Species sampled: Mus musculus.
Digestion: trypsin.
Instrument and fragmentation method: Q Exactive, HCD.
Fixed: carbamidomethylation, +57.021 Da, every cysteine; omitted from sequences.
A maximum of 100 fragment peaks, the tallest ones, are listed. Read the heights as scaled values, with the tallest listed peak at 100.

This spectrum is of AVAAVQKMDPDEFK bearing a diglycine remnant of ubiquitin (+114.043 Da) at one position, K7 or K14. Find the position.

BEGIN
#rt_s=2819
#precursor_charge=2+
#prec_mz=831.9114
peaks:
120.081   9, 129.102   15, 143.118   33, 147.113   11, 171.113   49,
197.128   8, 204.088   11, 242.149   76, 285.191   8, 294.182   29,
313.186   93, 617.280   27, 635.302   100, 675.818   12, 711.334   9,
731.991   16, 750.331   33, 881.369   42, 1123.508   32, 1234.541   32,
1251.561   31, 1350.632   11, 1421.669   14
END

The modification is located at K7, i.e. AVAAVQK(+114.04)MDPDEFK. Agreement with y5 at 635.302, y6 at 750.331 and y7 at 881.369 is found for K7 but not for K14.

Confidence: 99%
Assignments:
120.081 Imm-F
129.102 y1-H2O
143.118 a2
147.113 y1
171.113 b2
242.149 b3
285.191 a4
294.182 y2
313.186 b4
617.280 y9-H2O²⁺
635.302 y5
675.818 y10²⁺
711.334 y11²⁺
750.331 y6
881.369 y7
1123.508 y8
1234.541 y9-NH3
1251.561 y9
1350.632 y10
1421.669 y11